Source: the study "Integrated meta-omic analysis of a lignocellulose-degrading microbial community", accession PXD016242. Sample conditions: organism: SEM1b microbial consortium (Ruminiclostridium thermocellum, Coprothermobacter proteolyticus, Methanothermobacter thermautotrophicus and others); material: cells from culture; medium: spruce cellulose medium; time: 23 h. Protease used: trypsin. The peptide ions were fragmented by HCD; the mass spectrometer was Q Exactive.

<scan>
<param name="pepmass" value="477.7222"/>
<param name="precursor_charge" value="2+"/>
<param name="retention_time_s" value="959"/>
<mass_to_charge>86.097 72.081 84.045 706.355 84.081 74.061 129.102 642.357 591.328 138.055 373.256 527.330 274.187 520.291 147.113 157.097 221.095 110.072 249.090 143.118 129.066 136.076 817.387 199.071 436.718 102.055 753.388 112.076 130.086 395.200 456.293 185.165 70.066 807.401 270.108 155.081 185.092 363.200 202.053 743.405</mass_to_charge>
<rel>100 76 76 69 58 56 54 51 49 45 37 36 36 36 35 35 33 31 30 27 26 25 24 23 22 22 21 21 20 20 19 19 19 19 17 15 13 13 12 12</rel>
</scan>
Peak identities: 274.187 [y_2]; 373.256 [y_3]; 520.291 [y_4]; 591.328 [y_5]; 706.355 [y_6]; 807.401 [y_7]; 249.090 [b_2]; 456.293 [y_4-CH4SO]; 527.330 [y_5-CH4SO]; 642.357 [y_6-CH4SO]; 743.405 [y_7-CH4SO]; 395.200 [y_7-H2O 2+]; 185.092 [b_2-CH4SO]; 221.095 [a_2]; 72.081 [V immonium]; 74.061 [T immonium]
Best candidate: M[+15.9949]TDAM[+15.9949]VRV
Est. probability: 99%
PTMs: oxidation on M1 and oxidation on M5
Formula: C37H67N11O14S2
Mass error: -1.2 ppm
Intensity explained: 44%
Cleavages seen: 6 of 7
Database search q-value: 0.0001
Organism: Acetivibrio thermocellus